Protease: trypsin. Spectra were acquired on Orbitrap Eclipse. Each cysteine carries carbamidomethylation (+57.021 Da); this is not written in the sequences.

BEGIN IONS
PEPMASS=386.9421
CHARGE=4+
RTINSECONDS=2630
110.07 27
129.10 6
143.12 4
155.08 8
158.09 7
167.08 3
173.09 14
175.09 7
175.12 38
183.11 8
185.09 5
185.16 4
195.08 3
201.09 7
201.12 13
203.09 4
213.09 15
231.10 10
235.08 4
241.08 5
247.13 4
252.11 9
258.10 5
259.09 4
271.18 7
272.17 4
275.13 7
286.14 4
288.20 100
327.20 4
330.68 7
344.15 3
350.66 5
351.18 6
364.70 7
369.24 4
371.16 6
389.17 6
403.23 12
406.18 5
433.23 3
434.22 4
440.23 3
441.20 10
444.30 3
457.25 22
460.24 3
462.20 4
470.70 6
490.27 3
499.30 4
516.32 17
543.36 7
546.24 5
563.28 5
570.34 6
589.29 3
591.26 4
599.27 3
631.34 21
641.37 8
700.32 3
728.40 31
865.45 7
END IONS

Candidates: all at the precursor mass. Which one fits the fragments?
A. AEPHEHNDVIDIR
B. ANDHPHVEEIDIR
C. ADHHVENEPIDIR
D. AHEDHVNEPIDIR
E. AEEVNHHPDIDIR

AEEVNHHPDIDIR (E). Count of matched b and y ions: 5 for A, 4 for B, 5 for C, 4 for D and 10 for E.

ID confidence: very high, 99%
Matched peaks: 110.07 immonium H, 158.09 y1-NH3, 173.09 a2, 175.12 y1, 185.09 PD-CO internal, 201.09 b2, 213.09 PD internal, 231.10 EE-CO internal, 241.08 EE-H2O internal, 247.13 HH-CO internal, 252.11 NH internal, 259.09 EE internal, 271.18 y2-NH3, 275.13 HH internal, 288.20 y2, 344.15 DID internal, 351.18 VNH internal, 364.70 y6 2+, 389.17 NHH internal, 403.23 y3, 433.23 y7 2+, 441.20 PDID internal, 516.32 y4, 631.34 y5, 728.40 y6, 865.45 y7